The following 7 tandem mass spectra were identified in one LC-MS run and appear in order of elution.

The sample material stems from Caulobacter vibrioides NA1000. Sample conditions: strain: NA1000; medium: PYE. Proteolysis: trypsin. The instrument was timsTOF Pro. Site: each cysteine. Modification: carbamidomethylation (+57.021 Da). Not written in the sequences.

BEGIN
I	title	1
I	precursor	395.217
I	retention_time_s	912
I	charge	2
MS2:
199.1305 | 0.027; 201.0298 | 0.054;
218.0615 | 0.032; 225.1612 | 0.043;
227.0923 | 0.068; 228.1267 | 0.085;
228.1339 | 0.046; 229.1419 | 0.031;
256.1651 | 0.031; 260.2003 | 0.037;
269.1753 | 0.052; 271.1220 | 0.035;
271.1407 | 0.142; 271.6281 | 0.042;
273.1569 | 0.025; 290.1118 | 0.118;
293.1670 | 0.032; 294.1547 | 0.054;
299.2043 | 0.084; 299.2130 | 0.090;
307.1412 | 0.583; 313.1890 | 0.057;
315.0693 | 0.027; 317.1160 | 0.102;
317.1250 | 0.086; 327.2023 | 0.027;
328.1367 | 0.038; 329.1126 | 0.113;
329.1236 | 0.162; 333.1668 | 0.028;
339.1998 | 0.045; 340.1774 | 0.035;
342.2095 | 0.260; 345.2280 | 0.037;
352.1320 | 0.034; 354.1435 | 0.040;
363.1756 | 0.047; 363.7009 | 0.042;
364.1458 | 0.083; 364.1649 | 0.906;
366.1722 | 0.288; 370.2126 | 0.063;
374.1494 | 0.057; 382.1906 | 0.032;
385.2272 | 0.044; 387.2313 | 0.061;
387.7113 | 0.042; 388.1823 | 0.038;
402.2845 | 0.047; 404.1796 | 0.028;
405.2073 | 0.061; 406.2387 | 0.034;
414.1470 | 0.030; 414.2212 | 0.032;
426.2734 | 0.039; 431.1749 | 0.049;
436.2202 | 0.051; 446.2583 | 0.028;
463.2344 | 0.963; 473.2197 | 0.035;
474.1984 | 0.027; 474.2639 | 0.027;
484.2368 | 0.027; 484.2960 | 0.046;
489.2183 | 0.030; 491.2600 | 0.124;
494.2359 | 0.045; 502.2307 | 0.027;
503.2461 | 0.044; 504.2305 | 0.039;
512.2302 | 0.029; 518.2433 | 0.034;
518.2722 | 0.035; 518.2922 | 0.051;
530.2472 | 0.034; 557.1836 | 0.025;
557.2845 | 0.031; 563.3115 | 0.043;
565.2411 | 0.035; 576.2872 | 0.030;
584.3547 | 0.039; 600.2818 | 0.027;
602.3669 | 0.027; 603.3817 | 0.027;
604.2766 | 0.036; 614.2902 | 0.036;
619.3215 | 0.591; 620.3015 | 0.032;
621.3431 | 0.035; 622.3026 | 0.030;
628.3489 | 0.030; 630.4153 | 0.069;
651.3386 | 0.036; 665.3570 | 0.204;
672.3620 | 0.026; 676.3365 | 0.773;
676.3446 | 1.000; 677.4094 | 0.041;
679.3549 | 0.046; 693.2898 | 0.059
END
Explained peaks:
| m/z | ion |
|---|---|
| 307.1412 | y_2 +CK |
| 364.1649 | y_3 +G |
| 463.2344 | y_4 +V |
| 619.3215 | y_6 +GV |
| 676.3446 | y_7 +G |
| 228.1339 | b_3 +LGG |
| 327.2023 | b_4 +V |
| 426.2734 | b_5 +V |
| 218.0615 | GC internal |
| 256.1651 | GVV internal |
| 313.1890 | GGVV internal |
| 317.1250 | VGC internal |
Possible peptides: {"LGGVVGCK": "confident"}
Formula: C33H60N10O10S; Theoretical neutral mass: 788.4215 Da; Intensity explained: 44%; Organism: Caulobacter vibrioides
Further peaks fit a co-eluting peptide: HGVSHFITER/3 at m/z 394.87, with b_3 294.1547, y_3 405.2073, b_5 518.2433, y_4 518.2922, y_5 665.3570

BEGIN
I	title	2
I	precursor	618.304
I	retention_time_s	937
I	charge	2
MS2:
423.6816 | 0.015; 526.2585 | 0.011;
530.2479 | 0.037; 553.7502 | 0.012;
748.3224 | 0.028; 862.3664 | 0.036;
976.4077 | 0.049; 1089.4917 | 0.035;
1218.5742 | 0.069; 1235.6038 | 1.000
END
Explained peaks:
| m/z | ion |
|---|---|
| 748.3224 | b_6 |
| 862.3664 | b_7 +N |
| 976.4077 | b_8 +N |
| 1089.4917 | b_9 +L |
| 1235.6038 | precursor |
Possible peptides: {"ARFDEENNLK": "fairly confident"}
Formula: C52H82N16O19; Theoretical neutral mass: 1234.5942 Da; Intensity explained: 89%; Organism: Caulobacter vibrioides

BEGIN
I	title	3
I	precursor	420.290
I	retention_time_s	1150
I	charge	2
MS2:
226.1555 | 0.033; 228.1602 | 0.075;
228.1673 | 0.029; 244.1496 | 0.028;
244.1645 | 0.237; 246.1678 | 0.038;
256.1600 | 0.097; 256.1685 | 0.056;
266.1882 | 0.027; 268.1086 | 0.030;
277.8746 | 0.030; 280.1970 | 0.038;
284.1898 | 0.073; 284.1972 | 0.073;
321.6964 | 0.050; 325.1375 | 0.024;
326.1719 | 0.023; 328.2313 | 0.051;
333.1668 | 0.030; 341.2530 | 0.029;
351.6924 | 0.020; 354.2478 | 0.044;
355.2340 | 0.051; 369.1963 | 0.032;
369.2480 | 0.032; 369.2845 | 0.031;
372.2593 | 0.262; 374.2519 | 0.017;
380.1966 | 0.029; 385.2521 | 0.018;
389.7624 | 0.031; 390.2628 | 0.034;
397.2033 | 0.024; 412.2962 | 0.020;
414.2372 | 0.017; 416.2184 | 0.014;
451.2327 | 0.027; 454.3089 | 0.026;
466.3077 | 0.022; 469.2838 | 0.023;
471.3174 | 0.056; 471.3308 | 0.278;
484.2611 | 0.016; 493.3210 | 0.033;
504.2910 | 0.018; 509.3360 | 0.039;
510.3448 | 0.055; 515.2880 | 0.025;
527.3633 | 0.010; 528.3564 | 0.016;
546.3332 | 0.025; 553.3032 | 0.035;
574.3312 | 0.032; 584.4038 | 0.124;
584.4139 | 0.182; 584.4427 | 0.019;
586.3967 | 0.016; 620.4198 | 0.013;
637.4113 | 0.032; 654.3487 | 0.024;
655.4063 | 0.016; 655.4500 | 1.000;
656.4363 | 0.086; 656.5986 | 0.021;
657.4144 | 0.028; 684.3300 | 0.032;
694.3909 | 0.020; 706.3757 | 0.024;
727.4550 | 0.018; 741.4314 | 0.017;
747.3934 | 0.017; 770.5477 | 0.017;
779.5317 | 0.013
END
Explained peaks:
| m/z | ion |
|---|---|
| 244.1645 | y_2 +PK |
| 372.2593 | y_3 +K |
| 471.3308 | y_4 +V |
| 584.4139 | y_5 +L |
| 655.4500 | y_6 +A |
| 328.2313 | y_6++ |
| 256.1685 | b_3 +AIA |
| 369.2480 | b_4 +L |
| 226.1555 | y_2-H2O |
| 354.2478 | y_3-H2O |
| 355.2340 | y_3-NH3 |
| 454.3089 | y_4-NH3 |
| 284.1972 | y_5-NH3++ |
| 228.1673 | a_3 |
| 341.2530 | a_4 |
Possible peptides: {"AIALVKPK": "confident"}
Formula: C40H74N10O9; Theoretical neutral mass: 838.5640 Da; Intensity explained: 57%; Organism: Caulobacter vibrioides

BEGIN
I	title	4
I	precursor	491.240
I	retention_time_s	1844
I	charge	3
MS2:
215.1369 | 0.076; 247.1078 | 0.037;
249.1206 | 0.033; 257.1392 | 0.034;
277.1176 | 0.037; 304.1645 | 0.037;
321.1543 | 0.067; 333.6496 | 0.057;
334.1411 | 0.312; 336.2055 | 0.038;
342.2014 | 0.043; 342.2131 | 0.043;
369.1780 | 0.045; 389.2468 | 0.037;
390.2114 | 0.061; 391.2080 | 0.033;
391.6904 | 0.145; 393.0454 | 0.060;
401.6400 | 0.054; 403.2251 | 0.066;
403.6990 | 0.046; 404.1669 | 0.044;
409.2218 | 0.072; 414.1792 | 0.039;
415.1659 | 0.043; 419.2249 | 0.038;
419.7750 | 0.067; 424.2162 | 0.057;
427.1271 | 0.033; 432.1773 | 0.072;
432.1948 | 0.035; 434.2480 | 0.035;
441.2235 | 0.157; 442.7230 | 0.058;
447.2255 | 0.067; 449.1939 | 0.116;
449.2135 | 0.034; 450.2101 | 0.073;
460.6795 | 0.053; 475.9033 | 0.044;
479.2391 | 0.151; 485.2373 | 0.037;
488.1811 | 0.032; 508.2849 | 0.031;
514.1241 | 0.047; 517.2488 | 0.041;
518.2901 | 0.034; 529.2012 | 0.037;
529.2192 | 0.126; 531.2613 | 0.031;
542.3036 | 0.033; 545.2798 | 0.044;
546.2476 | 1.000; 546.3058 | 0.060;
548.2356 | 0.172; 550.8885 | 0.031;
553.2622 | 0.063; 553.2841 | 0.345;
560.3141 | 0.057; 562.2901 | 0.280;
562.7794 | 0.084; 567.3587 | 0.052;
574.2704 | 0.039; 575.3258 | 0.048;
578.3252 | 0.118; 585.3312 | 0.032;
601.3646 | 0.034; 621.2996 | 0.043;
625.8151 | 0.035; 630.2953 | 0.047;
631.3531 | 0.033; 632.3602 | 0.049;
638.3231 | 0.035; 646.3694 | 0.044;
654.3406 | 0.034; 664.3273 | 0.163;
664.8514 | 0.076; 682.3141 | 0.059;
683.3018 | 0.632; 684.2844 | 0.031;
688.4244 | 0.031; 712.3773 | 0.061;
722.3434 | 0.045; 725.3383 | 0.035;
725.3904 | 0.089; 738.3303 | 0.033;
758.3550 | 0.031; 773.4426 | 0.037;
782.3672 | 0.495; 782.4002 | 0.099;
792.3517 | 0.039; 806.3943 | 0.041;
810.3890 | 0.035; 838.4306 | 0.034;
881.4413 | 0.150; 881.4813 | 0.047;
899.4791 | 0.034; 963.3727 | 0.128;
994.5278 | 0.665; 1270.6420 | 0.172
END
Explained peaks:
| m/z | ion |
|---|---|
| 449.1939 | y_3 +CNR |
| 546.2476 | y_4 +P |
| 683.3018 | y_5 +H |
| 782.3672 | y_6 +V |
| 391.6904 | y_6++ |
| 881.4413 | y_7 +V |
| 441.2235 | y_7++ |
| 994.5278 | y_8 +L |
| 562.2901 | y_9++ +E |
| 1270.6420 | y_10 +F |
| 424.2162 | y_10+++ |
| 664.3273 | y_11++ +G |
| 529.2192 | y_4-NH3 |
| 553.2841 | y_9-H2O++ |
| 485.2373 | precursor-H2O+++ |
| 277.1176 | FE internal |
| 334.1411 | GFE internal |
| 336.2055 | VVH internal |
| 342.2014 | ELV internal |
| 447.2255 | GFEL internal |
Possible peptides: {"GSGFELVVHPCNR": "confident"}
Formula: C63H98N20O19S; Theoretical neutral mass: 1470.7038 Da; Intensity explained: 55%; Organism: Caulobacter vibrioides

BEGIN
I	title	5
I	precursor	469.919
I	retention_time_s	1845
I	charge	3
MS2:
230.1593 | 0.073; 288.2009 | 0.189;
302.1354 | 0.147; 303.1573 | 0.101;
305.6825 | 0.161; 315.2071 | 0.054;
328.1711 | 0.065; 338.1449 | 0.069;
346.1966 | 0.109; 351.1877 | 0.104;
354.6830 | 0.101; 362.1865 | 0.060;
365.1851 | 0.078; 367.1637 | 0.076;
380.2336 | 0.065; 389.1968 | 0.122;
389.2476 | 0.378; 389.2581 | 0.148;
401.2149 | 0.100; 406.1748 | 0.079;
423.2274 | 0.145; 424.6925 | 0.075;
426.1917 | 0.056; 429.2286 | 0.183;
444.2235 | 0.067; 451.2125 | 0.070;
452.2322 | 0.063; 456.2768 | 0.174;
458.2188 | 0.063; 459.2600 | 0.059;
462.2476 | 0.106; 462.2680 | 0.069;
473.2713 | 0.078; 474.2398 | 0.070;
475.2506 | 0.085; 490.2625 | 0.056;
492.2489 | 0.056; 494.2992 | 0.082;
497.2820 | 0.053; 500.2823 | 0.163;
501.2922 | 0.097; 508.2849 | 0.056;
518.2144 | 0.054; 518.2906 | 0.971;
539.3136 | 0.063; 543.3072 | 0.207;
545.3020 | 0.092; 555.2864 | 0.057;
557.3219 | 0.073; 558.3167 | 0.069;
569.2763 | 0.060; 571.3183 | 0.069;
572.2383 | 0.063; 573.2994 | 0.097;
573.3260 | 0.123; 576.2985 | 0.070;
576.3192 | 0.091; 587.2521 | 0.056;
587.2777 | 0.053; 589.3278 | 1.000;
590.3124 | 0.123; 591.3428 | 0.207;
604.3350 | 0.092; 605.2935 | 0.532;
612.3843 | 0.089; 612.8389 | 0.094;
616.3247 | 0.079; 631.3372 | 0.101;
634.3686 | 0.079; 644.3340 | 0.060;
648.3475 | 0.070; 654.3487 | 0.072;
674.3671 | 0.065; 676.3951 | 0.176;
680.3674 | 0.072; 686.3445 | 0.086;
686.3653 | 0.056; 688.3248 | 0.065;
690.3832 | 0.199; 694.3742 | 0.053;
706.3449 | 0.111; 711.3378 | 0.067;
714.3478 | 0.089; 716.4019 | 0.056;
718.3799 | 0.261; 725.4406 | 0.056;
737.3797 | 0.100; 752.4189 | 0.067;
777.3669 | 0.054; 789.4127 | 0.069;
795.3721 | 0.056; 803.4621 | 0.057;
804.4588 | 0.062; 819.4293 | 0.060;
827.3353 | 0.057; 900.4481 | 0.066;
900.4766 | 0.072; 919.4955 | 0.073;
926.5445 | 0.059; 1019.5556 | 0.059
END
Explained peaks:
| m/z | ion |
|---|---|
| 288.2009 | y_2 +IR |
| 389.2476 | y_3 +T |
| 518.2906 | y_4 +E |
| 589.3278 | y_5 +A |
| 690.3832 | y_6 +T |
| 803.4621 | y_7 +L |
| 573.3260 | y_10++ +KVD |
| 490.2625 | b_4 |
| 605.2935 | b_5 +D |
| 718.3799 | b_6 +L |
| 819.4293 | b_7 +T |
| 500.2823 | y_4-H2O |
| 571.3183 | y_5-H2O |
| 900.4766 | y_8-H2O |
| 587.2777 | b_5-H2O |
| 401.2149 | b_7-H2O++ |
| 462.2680 | a_4 |
| 302.1354 | TAE internal |
| 456.2768 | KVDL internal |
| 458.2188 | DKVD internal |
Possible peptides: {"FDKVDLTAETIR": "confident"}
Formula: C62H102N16O21; Theoretical neutral mass: 1406.7405 Da; Intensity explained: 42%; Organism: Caulobacter vibrioides

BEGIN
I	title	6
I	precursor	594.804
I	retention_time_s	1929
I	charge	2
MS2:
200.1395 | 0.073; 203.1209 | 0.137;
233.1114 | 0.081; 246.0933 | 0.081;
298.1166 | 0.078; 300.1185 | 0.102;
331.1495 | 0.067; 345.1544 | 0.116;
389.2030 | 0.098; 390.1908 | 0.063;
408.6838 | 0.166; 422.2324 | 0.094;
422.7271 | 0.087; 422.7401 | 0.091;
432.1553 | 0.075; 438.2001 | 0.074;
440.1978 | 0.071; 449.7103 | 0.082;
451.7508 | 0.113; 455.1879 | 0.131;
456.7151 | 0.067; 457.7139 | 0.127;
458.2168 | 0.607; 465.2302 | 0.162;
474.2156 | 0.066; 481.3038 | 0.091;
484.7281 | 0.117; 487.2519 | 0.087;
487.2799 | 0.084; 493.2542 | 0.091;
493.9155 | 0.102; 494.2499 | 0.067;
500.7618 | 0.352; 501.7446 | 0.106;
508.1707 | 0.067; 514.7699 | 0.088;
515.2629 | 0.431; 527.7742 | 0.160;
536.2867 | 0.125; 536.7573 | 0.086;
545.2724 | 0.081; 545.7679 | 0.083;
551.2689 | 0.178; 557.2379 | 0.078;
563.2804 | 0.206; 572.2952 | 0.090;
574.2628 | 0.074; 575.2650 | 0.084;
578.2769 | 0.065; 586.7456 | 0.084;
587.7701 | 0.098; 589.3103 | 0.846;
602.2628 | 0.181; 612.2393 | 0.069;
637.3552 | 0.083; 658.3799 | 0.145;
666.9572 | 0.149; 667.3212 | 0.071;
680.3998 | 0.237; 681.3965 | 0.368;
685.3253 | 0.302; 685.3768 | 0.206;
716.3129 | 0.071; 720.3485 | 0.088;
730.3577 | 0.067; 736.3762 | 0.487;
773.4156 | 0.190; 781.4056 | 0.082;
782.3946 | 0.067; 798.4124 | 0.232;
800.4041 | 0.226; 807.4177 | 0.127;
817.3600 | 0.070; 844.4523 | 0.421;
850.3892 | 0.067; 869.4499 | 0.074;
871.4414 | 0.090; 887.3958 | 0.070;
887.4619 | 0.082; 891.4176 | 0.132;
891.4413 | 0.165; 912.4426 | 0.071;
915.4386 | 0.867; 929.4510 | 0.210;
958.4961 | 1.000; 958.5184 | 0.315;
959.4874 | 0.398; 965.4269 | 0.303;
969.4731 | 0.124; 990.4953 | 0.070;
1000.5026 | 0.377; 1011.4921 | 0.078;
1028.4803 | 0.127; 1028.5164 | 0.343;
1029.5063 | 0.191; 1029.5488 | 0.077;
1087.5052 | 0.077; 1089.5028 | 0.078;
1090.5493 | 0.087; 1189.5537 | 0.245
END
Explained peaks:
| m/z | ion |
|---|---|
| 389.2030 | y_4 |
| 658.3799 | y_6 +RL |
| 773.4156 | y_7 +D |
| 844.4523 | y_8 +A |
| 422.7271 | y_8++ |
| 958.4961 | y_9 +N |
| 545.2724 | y_10++ +M |
| 345.1544 | b_3 +VMN |
| 800.4041 | b_7 |
| 915.4386 | b_8 +D |
| 458.2168 | b_8++ |
| 1028.5164 | b_9 +L |
| 514.7699 | b_9++ |
| 536.7573 | y_10-NH3++ |
| 782.3946 | b_7-H2O |
| 449.7103 | b_8-NH3++ |
| 1011.4921 | b_9-NH3 |
| 203.1209 | a_2 |
| 432.1553 | MNAD internal |
Possible peptides: {"VMNADRLDLAA": "confident"}
Formula: C49H85N15O17S; Theoretical neutral mass: 1187.5969 Da; Intensity explained: 29%; Organism: Caulobacter vibrioides
Further peaks fit a co-eluting peptide: YGYAFPPGYR/2 at m/z 595.78, with y_5 589.3103, b_5 602.2628, y_6 736.3762, y_7 807.4177

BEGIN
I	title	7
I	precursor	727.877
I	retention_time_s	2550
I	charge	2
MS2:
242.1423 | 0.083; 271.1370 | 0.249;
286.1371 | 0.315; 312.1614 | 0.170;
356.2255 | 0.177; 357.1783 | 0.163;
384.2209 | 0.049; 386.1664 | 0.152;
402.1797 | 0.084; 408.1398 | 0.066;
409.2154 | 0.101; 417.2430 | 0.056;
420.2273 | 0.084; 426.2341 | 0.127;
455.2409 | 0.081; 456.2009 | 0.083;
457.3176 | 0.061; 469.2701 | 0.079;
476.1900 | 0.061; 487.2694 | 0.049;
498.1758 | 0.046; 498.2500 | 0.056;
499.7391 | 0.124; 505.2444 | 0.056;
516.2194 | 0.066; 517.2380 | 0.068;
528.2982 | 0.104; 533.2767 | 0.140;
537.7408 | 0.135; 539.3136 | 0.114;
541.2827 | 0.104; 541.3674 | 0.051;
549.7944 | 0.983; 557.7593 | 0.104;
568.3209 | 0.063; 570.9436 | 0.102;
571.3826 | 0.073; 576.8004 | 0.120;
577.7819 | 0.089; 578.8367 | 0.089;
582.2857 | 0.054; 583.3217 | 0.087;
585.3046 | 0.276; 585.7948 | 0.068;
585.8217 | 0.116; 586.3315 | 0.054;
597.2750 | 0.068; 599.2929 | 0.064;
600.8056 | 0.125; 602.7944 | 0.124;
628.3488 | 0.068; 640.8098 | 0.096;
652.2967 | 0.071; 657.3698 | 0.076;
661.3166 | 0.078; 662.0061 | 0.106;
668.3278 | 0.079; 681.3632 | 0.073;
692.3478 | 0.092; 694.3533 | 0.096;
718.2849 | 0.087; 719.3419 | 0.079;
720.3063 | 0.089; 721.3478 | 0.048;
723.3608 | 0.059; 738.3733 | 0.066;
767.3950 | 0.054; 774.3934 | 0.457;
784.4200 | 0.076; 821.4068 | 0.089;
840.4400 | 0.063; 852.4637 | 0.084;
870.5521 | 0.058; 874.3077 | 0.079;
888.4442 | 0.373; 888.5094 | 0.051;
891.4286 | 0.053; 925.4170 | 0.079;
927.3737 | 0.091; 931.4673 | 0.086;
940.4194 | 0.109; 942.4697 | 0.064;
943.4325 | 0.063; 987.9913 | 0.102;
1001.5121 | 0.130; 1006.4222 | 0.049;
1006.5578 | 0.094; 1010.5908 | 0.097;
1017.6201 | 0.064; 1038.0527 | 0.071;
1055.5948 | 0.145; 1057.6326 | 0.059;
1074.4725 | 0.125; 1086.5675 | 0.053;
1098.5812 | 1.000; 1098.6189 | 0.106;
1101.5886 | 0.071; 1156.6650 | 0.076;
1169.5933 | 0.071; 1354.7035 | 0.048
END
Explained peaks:
| m/z | ion |
|---|---|
| 417.2430 | y_3 +ELR |
| 661.3166 | y_5 +ED |
| 774.3934 | y_6 +I |
| 888.4442 | y_7 +N |
| 1001.5121 | y_8 +I |
| 1098.5812 | y_9 +P |
| 549.7944 | y_9++ |
| 1169.5933 | y_10 +A |
| 585.3046 | y_10++ |
| 286.1371 | b_3 +GDI |
| 357.1783 | b_4 +A |
| 681.3632 | b_7 +PIN |
| 541.2827 | y_9-NH3++ |
| 576.8004 | y_10-NH3++ |
Possible peptides: {"GDIAPINIEDELR": "confident"}
Formula: C62H103N17O23; Theoretical neutral mass: 1453.7413 Da; Intensity explained: 36%; Organism: Caulobacter vibrioides